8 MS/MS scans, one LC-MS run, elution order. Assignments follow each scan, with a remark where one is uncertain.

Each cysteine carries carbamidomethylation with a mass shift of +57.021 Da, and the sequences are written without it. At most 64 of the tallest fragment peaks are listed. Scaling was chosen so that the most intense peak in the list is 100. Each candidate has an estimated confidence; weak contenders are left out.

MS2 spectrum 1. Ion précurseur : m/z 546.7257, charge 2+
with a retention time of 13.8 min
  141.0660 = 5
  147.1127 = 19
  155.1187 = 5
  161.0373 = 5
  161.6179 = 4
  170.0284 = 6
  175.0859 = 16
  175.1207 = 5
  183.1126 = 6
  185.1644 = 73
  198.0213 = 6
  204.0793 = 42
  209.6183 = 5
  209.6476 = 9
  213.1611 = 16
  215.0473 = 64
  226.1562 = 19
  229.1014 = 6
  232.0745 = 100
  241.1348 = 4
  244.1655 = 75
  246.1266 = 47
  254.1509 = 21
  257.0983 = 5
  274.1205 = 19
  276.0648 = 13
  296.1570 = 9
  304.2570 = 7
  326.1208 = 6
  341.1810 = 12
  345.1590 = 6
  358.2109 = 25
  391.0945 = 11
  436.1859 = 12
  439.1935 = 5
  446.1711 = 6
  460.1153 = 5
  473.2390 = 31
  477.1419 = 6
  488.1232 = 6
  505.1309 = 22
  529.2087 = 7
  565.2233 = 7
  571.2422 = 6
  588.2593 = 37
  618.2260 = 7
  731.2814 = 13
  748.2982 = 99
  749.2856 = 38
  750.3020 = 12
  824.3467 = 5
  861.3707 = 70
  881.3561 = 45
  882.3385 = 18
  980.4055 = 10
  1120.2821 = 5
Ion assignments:
147.11 y1
204.08 a2
232.07 b2
861.37 y8
Possible sequences: {"CAGPQDMEGK": 0.60, "anything else": 0.40}

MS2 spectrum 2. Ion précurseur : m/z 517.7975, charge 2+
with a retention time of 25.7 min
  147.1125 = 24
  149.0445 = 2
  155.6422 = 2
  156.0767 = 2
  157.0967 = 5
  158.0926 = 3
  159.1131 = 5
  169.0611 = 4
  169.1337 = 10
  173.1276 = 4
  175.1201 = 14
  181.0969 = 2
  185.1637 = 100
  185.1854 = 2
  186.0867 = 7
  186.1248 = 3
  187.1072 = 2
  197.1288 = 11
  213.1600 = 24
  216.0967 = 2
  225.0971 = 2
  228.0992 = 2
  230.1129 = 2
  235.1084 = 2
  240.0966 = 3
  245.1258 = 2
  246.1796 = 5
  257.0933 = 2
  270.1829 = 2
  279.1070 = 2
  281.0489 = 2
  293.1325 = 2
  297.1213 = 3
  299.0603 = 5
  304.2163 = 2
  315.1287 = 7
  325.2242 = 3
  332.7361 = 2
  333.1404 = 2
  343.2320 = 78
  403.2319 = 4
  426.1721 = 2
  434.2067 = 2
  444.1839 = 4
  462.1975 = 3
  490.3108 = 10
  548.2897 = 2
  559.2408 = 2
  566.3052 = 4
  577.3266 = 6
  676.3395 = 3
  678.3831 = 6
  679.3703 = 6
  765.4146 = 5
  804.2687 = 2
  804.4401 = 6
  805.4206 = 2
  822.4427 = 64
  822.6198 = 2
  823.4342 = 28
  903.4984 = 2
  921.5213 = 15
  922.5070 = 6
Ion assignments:
147.11 y1
157.10 int. VG
169.13 int. PV-CO
185.16 a2
197.13 int. PV
213.16 b2
235.11 int. SF
246.18 y2
270.18 b3
325.22 y3-H2O
333.14 int. GSTS
343.23 y3
490.31 y4
577.33 y5
678.38 y6
765.41 y7
804.44 y8-H2O
805.42 y8-NH3
822.44 y8
903.50 y9-H2O
921.52 y9
Possible sequences: {"IVGSTSFPVK": 0.99}
Molecular formula: C48H79N11O14
Error: -0.3 ppm
Explained intensity: 70%

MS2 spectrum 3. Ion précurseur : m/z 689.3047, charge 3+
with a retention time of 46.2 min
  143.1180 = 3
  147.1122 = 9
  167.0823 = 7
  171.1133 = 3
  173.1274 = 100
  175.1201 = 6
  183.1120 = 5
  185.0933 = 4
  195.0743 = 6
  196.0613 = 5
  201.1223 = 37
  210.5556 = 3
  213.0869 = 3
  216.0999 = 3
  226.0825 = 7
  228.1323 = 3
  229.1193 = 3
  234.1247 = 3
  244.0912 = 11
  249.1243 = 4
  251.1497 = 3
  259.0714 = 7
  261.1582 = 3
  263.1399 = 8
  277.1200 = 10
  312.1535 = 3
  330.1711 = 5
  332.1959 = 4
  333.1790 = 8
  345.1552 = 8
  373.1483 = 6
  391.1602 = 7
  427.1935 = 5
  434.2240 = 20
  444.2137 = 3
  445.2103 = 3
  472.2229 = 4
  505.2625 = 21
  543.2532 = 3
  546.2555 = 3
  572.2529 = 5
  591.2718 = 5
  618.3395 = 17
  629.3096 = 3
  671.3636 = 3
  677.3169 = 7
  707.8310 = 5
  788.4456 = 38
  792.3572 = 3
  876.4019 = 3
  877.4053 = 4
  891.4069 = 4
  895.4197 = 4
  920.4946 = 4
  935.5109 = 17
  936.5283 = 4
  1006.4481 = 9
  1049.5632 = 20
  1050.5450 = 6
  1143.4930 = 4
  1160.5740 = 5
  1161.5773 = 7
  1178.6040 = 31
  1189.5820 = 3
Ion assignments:
175.12 y1
213.09 b2-CH4SO
259.07 b2-H2O
572.25 y9 2+
677.32 y5
707.83 y12 2+
792.36 y6
891.41 y7
895.42 y15 2+
1006.45 y8
1143.49 y9
Possible sequences: {"EM[+15.9949]FEVTGLHDVDQGWMR": 0.90}
Molecular formula: C89H132N24O29S2
Error: -5.4 ppm
Explained intensity: 10%
Likely also present: TVENFVALATGEK/2 at m/z 689.87, with y1 147.11, b2 201.12, y3 333.18, y4 434.22, y5 505.26, y8 788.45, y10 1049.56, y11 1178.60

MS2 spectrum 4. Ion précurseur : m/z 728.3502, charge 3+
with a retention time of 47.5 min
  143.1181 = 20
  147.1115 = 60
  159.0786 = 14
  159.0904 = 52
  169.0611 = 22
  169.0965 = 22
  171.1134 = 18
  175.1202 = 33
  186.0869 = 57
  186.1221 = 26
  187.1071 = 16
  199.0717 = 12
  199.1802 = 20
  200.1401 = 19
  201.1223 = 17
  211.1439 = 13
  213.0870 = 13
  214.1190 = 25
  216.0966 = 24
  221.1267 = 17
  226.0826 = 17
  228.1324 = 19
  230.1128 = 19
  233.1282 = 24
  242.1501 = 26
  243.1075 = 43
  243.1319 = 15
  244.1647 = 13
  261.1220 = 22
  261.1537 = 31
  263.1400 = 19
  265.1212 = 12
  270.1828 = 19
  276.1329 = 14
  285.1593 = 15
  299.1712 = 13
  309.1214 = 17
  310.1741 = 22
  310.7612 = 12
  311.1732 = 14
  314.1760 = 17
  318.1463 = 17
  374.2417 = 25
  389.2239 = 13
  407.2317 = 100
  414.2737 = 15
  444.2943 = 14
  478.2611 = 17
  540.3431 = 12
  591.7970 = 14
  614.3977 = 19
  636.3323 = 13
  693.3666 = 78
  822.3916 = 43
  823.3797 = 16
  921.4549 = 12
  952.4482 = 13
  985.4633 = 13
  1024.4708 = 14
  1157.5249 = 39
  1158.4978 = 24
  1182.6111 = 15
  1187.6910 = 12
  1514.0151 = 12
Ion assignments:
143.12 int. IG-CO
147.11 y1
159.09 immonium W
169.06 b2-NH3
169.10 int. AP
171.11 int. IG
186.09 b2
216.10 int. GGT
226.08 b3-NH3
230.11 int. GTA
233.13 int. PY-CO
243.11 b3
261.12 int. PY
270.18 int. GVL
310.17 y2
407.23 y3
478.26 y4
636.33 y6
693.37 y7
822.39 y8
921.45 y17 2+
985.46 y9
1157.52 y11
Possible sequences: {"GQGVLIGNWTGDYEGGTAPYK": 0.99}
Molecular formula: C98H143N25O32
Error: -2.0 ppm
Explained intensity: 52%

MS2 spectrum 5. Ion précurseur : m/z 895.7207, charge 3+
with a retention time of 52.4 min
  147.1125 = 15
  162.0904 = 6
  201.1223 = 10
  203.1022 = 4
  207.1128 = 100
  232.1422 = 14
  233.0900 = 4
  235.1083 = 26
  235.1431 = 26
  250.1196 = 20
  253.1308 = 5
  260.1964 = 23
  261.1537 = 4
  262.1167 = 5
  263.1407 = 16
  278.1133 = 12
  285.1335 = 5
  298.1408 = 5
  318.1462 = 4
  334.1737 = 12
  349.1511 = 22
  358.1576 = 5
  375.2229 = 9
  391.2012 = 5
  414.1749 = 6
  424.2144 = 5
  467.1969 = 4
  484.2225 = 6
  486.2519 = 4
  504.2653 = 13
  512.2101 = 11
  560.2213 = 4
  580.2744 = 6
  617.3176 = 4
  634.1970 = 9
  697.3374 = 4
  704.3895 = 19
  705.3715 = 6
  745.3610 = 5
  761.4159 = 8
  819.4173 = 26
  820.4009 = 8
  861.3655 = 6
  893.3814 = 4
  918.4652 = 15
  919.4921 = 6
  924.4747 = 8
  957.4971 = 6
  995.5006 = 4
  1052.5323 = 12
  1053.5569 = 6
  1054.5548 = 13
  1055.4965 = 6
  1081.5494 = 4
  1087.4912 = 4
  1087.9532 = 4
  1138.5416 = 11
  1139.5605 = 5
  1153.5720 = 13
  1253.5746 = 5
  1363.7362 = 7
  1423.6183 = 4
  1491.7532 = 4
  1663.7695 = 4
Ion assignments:
147.11 y1
201.12 int. SI
207.11 a2
235.11 b2
235.14 int. YV-CO
250.12 int. NY-CO
260.20 y2
262.12 int. FN
263.14 int. YV
278.11 int. NY
285.13 int. FH
349.15 b3
358.16 int. IED
375.22 y3
414.17 int. EFH
486.25 y4-H2O
504.27 y4
512.21 b4
704.39 y6
819.42 y7
918.47 y8
1081.55 y9
1087.49 y18 2+
1138.54 y10
1253.57 y11
Possible sequences: {"SFNYIEFHCSM[+15.9949]DGYVDSIEDLK": 0.99}
Molecular formula: C118H169N27O41S2
Error: -0.3 ppm
Explained intensity: 63%

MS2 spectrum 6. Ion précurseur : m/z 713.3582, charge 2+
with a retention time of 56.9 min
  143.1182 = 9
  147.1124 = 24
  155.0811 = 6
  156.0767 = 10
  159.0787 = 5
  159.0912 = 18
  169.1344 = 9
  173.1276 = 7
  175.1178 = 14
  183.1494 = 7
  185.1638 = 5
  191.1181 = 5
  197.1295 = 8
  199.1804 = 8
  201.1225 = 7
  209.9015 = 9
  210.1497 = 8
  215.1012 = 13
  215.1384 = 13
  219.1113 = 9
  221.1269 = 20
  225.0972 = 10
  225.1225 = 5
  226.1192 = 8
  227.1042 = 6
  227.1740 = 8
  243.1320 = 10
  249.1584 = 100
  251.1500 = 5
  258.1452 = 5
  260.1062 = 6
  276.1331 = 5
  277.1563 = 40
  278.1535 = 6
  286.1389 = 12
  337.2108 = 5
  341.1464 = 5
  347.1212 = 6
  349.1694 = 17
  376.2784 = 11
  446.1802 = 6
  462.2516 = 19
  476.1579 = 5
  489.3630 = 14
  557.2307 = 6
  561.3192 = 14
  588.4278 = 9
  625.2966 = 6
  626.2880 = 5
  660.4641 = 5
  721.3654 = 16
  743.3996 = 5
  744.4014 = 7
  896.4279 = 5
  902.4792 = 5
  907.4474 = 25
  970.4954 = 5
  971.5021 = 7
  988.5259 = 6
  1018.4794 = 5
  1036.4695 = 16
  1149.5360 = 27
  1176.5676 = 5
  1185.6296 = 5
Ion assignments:
147.11 y1
159.09 immonium W
173.13 int. LS-CO
199.18 int. IL-CO
201.12 int. LS
215.14 int. LE-CO
225.12 int. LE-H2O
227.17 int. IL
243.13 int. LE
249.16 a2
260.11 int. CV
277.16 b2
349.17 y3
446.18 int. WCV
462.25 y4
476.16 int. EWC
561.32 y5
721.37 y6
907.45 y7
1018.48 y8-H2O
1036.47 y8
Possible sequences: {"YILEWCVLSDK": 0.99}
Molecular formula: C66H100N14O19S
Error: +0.6 ppm
Explained intensity: 52%

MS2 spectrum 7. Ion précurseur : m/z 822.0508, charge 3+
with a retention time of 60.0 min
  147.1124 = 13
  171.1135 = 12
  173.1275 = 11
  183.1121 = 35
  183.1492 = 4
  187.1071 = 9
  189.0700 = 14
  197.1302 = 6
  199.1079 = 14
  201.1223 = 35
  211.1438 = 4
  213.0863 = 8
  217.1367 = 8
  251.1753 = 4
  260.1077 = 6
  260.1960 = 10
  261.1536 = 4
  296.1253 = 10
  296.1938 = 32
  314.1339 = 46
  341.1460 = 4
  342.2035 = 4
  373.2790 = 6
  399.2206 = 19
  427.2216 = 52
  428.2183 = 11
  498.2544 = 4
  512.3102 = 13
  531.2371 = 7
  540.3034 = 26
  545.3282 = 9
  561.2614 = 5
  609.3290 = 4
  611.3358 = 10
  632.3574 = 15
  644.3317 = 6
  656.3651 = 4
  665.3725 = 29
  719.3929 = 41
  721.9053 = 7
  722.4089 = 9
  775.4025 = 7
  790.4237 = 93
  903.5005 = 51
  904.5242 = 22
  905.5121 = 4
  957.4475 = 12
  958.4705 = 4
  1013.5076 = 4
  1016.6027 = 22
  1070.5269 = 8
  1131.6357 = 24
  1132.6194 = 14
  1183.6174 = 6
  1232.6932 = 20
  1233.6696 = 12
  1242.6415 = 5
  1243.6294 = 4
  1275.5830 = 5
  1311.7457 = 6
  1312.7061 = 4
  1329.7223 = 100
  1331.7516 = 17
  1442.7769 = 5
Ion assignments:
147.11 y1
189.07 b2
260.11 b3
261.15 y2
498.25 y9-H2O 2+
561.26 y5
775.40 y7
1013.51 y9
1275.58 y11
Possible sequences: {"MGAPDAGLAEYLFDTHTLGNENK": 0.90}
Molecular formula: C107H162N28O37S
Error: -2.9 ppm
Explained intensity: 6%
Likely also present: VTIPTDLIASSGDIIK/2 at m/z 821.97, with b2 201.12, y2 260.20, y3 373.28, b5 512.31, y5 545.33, y6 632.36, y7 719.39, y10 1016.60, y13 1329.72

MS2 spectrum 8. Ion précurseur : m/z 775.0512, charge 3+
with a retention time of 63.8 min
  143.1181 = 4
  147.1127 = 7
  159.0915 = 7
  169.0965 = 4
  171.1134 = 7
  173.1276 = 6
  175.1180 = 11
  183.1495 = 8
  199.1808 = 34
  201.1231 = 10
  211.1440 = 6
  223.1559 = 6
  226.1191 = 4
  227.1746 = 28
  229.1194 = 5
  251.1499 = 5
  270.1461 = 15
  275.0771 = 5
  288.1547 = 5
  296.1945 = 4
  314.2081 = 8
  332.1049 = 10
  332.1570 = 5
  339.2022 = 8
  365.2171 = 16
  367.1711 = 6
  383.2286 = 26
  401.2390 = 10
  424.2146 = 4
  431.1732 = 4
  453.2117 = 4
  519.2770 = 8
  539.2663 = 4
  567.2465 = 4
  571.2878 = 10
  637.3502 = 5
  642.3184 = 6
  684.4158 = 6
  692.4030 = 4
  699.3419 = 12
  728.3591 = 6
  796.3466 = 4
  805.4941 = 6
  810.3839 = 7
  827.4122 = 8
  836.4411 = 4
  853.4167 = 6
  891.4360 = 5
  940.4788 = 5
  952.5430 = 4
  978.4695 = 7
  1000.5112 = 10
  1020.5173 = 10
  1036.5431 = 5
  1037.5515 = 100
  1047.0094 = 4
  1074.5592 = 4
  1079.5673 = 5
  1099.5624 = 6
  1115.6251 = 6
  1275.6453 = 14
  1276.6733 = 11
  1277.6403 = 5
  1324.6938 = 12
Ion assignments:
159.09 immonium W
175.12 y1
424.21 b8-NH3 2+
637.35 y4
853.42 y6
978.47 b9
1099.56 y8
Possible sequences: {"AYRPGVYGNVM[+15.9949]VFTDWIYR": 0.90}
Molecular formula: C109H155N27O28S
Error: +2.7 ppm
Explained intensity: 8%

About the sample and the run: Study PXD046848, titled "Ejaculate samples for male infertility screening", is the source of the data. The sample was obtained from Homo sapiens. The study compares the proteome of whole ejaculate with the proteomes of seminal plasma and spermatozoa separated from the same ejaculate. The aim is to judge whether ejaculate can serve as a simple specimen for protein markers of male fertility. Semen came from three healthy normozoospermic fertile donors; each fraction was measured by label-free shotgun proteomics with technical replicate injections. Recorded for this sample: material: seminal plasma; clinical group: healthy normozoospermic fertile. Proteolysis was carried out with trypsin. The experiment used Q Exactive HF as its mass spectrometer.